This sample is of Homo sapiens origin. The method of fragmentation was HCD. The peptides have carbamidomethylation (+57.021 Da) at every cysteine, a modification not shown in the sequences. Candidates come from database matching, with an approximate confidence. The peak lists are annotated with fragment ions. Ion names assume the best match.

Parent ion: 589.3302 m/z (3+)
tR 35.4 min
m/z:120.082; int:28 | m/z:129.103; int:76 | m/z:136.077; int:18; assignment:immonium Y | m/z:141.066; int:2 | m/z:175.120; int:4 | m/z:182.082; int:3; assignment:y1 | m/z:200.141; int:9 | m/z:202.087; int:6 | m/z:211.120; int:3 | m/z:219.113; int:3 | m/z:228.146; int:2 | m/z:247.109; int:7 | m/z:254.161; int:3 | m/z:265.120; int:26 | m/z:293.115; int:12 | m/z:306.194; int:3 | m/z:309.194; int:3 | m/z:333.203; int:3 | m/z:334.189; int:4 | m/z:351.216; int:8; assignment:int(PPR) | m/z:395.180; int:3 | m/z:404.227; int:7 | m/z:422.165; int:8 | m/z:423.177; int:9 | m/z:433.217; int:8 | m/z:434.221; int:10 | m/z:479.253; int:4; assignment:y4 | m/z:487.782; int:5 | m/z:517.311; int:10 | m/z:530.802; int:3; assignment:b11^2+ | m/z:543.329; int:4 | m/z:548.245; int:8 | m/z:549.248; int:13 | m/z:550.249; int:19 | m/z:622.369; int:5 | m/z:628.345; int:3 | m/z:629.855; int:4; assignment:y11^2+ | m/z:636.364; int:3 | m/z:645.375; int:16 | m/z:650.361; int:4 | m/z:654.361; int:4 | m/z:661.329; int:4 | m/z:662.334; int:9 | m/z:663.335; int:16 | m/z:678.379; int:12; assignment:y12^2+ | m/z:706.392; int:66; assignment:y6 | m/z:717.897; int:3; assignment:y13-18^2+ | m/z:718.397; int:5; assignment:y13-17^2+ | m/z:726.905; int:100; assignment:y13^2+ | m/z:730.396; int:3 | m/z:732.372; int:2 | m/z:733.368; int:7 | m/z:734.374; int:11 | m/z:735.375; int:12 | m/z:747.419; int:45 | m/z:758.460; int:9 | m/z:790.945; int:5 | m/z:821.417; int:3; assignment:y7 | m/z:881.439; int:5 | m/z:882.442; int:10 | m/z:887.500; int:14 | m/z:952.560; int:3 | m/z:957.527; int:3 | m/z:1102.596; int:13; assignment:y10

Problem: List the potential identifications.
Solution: GGAKPPRPALDARPSLY (99%)

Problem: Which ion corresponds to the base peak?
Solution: m/z: 726.905 | Ion: y13^2+ | Description: the last 13 residues (PPRPALDARPSLY), charge 2+

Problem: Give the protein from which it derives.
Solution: Cadherin-5 (CDH5, P33151), residues 669 to 685.

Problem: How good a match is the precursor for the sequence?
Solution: Calc. m/z 589.3284, error +3.0 ppm.